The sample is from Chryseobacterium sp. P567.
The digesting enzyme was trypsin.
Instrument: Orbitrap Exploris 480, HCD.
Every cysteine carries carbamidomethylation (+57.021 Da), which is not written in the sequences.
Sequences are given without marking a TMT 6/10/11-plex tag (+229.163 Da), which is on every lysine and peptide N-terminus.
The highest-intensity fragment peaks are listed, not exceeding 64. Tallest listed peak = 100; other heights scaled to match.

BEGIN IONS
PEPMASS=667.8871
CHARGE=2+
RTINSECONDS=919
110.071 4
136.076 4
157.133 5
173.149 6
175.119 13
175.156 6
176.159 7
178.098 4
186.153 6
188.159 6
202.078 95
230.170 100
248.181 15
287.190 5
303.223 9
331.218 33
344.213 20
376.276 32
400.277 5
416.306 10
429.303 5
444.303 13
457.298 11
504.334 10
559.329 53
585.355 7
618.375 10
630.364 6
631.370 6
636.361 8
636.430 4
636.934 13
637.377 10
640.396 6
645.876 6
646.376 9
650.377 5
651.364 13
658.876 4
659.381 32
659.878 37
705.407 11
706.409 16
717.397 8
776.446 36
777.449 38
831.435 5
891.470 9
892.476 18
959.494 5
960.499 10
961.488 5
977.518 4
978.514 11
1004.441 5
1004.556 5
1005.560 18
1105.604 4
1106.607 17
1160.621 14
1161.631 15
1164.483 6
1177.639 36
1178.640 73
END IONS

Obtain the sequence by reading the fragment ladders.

The uncharged mass of the precursor at m/z 667.8871 (2+) is 1333.760 Da.

y series from the C-terminal end, starting value H2O + H+ (19.018):
y1 376.276: +357.258 = K(+229.16)
y2 504.334: +128.058 = Q
y3 618.375: +114.041 = N
y4 705.407: +87.032 = S
y5 776.446: +71.039 = A
y6 891.470: +115.024 = D
y7 1004.556: +113.086 = L/I
The gap from the last y ion to the whole peptide (MH+) is 330.21, which corresponds to T with the terminal +229.16

From the N-terminus, the b series, with one proton (1.007) as its origin:
b1 331.218: +330.211 = T with the terminal +229.16
b2 444.303: +113.085 = L/I
b3 559.329: +115.026 = D
b4 630.364: +71.035 = A
b5 717.397: +87.033 = S
b6 831.435: +114.038 = N
b7 959.494: +128.059 = Q
From the end of the b ladder to the whole peptide (MH+, less water): 357.26 = K(+229.16)

The matched peptide reads TIDASNQK and has a calculated mass of 1333.761 Da. Note that the steps do not separate L from I.

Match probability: 0.99
What each peak is:
tag ion: 230.170
a1+: 303.223
b1+: 331.218
y1+: 376.276
a2+: 416.306
b2+: 444.303
y2+: 504.334
b3+: 559.329
y3+: 618.375
b4+: 630.364
p-H2O++: 658.876
p-NH3++: 659.381
p-NH3++ 13C: 659.878
y4+: 705.407
b5+: 717.397
y5+: 776.446
b6+: 831.435
y6+: 891.470
b7+: 959.494
y7+: 1004.556